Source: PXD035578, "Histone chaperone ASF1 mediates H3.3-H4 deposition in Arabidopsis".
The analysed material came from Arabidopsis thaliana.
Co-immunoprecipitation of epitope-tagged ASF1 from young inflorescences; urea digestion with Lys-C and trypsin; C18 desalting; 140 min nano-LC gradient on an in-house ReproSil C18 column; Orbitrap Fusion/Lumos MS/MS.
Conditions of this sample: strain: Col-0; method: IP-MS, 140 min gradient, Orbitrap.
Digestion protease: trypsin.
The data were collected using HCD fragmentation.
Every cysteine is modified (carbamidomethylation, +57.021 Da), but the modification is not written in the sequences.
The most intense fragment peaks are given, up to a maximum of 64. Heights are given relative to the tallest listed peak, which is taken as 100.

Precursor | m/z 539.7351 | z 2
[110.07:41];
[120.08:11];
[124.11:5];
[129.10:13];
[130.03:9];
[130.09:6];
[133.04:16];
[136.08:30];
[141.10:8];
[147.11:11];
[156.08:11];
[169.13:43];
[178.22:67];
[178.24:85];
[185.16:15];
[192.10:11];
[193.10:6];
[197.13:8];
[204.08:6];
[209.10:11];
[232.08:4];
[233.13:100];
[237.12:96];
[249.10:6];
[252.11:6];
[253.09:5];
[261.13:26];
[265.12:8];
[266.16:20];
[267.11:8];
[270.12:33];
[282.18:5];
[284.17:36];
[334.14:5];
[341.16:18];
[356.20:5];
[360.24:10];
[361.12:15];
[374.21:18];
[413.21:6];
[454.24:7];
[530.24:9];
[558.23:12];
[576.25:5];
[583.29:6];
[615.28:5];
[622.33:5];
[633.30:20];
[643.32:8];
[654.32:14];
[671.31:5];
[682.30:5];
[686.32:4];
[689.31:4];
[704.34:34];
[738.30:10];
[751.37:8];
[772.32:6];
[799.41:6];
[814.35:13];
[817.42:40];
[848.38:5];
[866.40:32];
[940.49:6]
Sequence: TYCAEIAHN, probable, 90%
Elemental formula: C45H67N13O16S; Intensity explained: 29%; Bonds covered: 6 of 8; Precursor neutral mass: 1077.456 Da; Order not shown by the fragments: T1-Y2, H8-N9
Assignments:
mz,ion
270.12,y2
341.16,y3
454.24,y4
583.29,y5
654.32,y6
814.35,y7
265.12,b2
738.30,b6
252.11,y2-H2O
253.09,y2-NH3
237.12,a2
361.12,int CAE
110.07,imm. H
133.04,imm. C(cam)
136.08,imm. Y